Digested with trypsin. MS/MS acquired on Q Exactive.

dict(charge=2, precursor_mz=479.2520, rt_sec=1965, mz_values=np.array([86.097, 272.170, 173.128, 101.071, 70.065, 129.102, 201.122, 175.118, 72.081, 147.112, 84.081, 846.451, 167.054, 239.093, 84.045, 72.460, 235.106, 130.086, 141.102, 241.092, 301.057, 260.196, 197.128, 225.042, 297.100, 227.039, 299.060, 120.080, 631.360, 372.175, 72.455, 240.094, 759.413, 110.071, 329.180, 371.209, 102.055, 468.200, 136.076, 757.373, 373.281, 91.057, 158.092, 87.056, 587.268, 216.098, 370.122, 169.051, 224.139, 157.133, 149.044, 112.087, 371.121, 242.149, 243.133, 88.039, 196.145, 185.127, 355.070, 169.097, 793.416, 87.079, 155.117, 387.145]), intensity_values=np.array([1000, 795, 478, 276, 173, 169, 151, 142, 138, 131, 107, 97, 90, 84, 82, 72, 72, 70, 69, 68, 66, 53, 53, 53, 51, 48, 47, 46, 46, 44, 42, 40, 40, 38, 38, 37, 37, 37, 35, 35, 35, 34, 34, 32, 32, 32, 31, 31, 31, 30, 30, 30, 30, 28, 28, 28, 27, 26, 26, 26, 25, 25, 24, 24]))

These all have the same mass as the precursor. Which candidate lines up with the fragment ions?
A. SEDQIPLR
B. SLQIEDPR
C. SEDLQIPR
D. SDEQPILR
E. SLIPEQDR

B.

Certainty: very likely, 90%
Peak labels: Imm-P 70.065; Imm-E-H2O 84.045; Imm-L/I 86.097; Imm-D 88.039; Imm-Q 101.071; Imm-E 102.055; Imm-R-NH3 112.087; y1-NH3 158.092; a2 173.128; y1 175.118; b2 201.122; internal LQ 242.149; internal IE 243.133; y2 272.170; b3 329.180; y6 757.373